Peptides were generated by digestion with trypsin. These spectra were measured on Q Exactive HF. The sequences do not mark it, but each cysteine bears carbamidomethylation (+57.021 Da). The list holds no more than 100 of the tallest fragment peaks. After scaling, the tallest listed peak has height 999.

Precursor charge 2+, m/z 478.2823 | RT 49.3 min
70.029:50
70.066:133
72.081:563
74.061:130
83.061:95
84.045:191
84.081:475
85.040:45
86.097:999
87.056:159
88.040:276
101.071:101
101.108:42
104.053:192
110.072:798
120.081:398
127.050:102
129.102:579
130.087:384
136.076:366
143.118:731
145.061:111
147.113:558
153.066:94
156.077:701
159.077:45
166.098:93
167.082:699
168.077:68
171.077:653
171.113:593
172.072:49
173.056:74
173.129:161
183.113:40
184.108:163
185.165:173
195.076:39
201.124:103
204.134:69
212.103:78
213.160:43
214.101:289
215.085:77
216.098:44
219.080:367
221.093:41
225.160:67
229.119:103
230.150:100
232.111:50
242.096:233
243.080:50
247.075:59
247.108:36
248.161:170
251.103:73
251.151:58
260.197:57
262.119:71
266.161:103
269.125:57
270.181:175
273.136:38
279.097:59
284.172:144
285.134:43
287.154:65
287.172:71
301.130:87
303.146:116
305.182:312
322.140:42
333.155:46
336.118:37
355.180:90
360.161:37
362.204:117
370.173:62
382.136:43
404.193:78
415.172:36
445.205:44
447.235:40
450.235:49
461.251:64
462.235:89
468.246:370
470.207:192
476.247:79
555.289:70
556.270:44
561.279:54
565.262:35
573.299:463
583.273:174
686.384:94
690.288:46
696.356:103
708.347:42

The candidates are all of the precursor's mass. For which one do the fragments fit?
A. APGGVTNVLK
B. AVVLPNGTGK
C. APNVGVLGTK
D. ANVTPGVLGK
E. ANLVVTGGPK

B, AVVLPNGTGK.

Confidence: 0.99
Ion assignments: 70.066: Imm-P, 72.081: Imm-V, 74.061: Imm-T, 84.081: Imm-K-NH3, 86.097: Imm-L/I, 87.056: Imm-N, 101.108: Imm-K, 129.102: y1-H2O, 130.087: y1-NH3, 143.118: a2, 147.113: y1, 171.113: b2, 204.134: y2, 216.098: int. GTG, 269.125: int. PNG, 270.181: b3, 287.154: y6²⁺, 287.172: y3-H2O, 305.182: y3, 362.204: y4, 370.173: int. PNGT, 476.247: y5, 555.289: y6-H2O, 556.270: y6-NH3, 573.299: y6, 686.384: y7